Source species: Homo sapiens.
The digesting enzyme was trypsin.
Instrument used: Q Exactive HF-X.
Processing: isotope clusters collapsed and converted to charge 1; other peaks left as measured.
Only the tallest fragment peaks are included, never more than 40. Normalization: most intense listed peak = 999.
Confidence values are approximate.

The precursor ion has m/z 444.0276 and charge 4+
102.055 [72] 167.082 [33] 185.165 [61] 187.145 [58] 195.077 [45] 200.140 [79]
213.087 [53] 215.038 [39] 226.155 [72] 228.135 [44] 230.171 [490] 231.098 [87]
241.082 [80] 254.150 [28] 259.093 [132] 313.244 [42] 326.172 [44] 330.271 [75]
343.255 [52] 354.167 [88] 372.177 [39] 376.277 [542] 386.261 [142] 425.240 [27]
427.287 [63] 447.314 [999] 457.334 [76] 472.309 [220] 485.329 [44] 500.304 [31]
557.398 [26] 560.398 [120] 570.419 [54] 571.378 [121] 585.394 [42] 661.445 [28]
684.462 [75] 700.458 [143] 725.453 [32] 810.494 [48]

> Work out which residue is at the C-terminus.
Lysine, written K.

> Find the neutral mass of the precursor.
1772.081 Da, i.e. (m/z − 1.00728) × 4.

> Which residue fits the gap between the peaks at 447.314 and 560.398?
A residue mass of 113.084, that of leucine or isoleucine (L/I), matches the observed gap of 113.084.

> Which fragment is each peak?
376.277 (y1 +K(tmt)), 447.314 (y2 +A), 560.398 (y3 +I), 661.445 (y4 +T), 259.093 (b2 +EE), 372.177 (b3 +L), 700.458 (y5-H2O), 241.082 (b2-H2O), 354.167 (b3-H2O), 810.494 (b5-H2O), 102.055 (a1), 231.098 (a2), 200.140 (internal-NL-CO), 228.135 (internal-NL), 457.334 (internal-VK(tmt)), 472.309 (internal-K(tmt)N), 570.419 (internal-LVK(tmt)), 571.378 (internal-VK(tmt)N), 585.394 (internal-K(tmt)NL), 684.462 (internal-LVK(tmt)N), 230.171 (cleaved tag)

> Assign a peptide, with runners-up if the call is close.
EELVK(tmt)NLGTIAK(tmt)
Match probability: 0.99

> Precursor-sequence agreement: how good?
The expected m/z is 444.0276, making the error 0.0 ppm.